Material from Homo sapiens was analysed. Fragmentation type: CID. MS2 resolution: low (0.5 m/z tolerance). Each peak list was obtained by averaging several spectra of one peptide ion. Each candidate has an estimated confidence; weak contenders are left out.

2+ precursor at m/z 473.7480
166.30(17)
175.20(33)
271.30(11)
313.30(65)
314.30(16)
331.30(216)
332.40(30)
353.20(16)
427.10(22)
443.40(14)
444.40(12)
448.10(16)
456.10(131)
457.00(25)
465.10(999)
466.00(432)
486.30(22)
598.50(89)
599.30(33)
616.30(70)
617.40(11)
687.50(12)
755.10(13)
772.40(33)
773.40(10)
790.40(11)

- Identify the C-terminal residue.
  Arginine [R].

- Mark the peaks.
  m/z 175.20: y1
m/z 313.30: y2-H2O
m/z 331.30: y2
m/z 465.10: parent-H2O 2+
m/z 486.30: y4-NH3
m/z 598.50: b6-H2O
m/z 616.30: b6
m/z 617.40: b6 13C
m/z 772.40: b7
m/z 773.40: b7 13C

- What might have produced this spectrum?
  {"QICVGDRR": 0.99}